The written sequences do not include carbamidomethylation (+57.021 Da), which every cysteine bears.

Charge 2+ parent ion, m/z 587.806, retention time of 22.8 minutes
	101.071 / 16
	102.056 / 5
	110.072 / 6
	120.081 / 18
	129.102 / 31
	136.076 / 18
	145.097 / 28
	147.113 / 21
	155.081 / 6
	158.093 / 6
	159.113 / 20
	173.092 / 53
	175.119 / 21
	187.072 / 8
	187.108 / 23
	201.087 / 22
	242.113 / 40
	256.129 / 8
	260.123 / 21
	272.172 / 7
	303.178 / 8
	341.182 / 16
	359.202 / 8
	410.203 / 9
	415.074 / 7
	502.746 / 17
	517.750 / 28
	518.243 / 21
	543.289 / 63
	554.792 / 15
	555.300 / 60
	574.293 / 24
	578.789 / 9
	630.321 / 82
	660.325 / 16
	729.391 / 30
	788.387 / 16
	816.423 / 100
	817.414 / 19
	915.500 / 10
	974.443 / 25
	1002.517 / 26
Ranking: {"TASVSVSPSPSR": "near certain"}
PTMs: none | Chemical formula: C48H83N15O19 | Share of listed intensity explained: 56% | Observed mass: 1173.597 Da
Explained peaks: 145.097 a2; 155.081 b2-H2O; 158.093 y1-NH3; 159.113 internal SV-CO; 173.092 b2; 175.119 y1; 187.108 internal SV; 242.113 b3-H2O; 260.123 b3; 341.182 b4-H2O; 359.202 y3; 543.289 y5; 630.321 y6; 729.391 b8; 816.423 b9; 915.500 y9; 1002.517 y10

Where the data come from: The sample was sourced from Toxoplasma gondii RH. Protease for the digest: trypsin. Acquisition was done on Q Exactive.